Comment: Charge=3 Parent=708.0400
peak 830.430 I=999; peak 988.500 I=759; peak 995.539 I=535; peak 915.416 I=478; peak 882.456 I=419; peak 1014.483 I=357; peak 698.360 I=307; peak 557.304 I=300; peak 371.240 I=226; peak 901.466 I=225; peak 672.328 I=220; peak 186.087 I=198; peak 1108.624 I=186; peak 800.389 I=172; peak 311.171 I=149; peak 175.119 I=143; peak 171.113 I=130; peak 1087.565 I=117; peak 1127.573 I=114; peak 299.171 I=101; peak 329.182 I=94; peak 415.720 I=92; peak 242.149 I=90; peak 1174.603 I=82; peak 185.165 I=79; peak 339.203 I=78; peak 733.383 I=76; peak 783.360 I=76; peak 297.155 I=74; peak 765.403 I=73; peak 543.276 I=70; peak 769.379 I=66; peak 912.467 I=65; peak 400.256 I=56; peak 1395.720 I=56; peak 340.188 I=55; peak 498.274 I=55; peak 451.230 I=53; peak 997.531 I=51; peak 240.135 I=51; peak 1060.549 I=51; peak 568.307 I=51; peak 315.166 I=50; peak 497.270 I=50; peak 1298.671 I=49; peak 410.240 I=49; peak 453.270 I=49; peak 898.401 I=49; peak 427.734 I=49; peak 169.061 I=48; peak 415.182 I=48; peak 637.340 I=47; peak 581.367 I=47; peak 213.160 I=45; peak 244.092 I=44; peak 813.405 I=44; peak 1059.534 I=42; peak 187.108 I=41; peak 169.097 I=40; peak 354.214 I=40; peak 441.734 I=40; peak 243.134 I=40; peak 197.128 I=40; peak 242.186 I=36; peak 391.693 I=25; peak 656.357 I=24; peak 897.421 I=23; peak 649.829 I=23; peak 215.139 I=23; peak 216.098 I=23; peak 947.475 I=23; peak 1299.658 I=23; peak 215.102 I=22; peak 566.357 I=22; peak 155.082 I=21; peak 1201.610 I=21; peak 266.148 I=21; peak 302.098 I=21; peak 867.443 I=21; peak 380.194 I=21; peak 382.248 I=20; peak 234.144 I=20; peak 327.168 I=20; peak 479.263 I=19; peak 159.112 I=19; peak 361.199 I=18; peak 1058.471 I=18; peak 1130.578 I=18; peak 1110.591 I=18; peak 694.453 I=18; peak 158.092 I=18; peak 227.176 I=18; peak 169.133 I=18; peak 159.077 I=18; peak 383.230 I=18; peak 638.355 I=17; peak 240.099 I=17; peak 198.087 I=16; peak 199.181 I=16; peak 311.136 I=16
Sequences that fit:
1. GN(+0.98)ELKPEIIIVDQDGEPVR (secure, 98%)
Modifications: deamidation on N2
Calculated mass: 2121.0954 Da
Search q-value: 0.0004
Source protein: DNA-directed RNA polymerase subunit beta' (rpoC, A1B017)
Protein positions: 1066-1084
Protein's organism: Paracoccus denitrificans
Measured neutral mass: 2121.098 Da
Residues whose order the peaks leave open: G1-E3, P6-E7, G15-E16, P17-V18
Peak annotations: 158.09 y1-NH3 | 169.13 internal-PV-CO | 175.12 y1 | 185.17 internal-IV-CO | 187.11 internal-VD-CO | 197.13 internal-PV | 199.18 internal-II-CO | 213.16 internal-IV | 215.10 internal-VD | 215.14 internal-EL-CO | 216.10 internal-DQ-CO | 227.18 internal-II | 242.19 internal-LK | 243.13 internal-EL | 244.09 internal-DQ | 302.10 b3 | 340.19 internal-PEI | 354.21 y3-NH3 | 371.24 y3 | 391.69 y7-H2O 2+ | 415.18 b4 | 441.73 b8 2+ | 453.27 internal-PEII | 498.27 b9 2+ | 543.28 b5 | 557.30 y5 | 566.36 internal-PEIII | 672.33 y6 | 733.38 y13-NH3 2+ | 769.38 b7 | 783.36 y7-NH3 | 800.39 y7 | 882.46 b8 | 915.42 y8 | 995.54 b9 | 1014.48 y9 | 1108.62 b10 | 1127.57 y10

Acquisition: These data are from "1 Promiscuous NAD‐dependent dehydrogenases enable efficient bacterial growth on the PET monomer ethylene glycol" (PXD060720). Organism(s): Paracoccus denitrificans SD1. Recorded for this sample: material: cells. Protease for the digest: trypsin. Instrument = Orbitrap Exploris 480; fragmentation = HCD.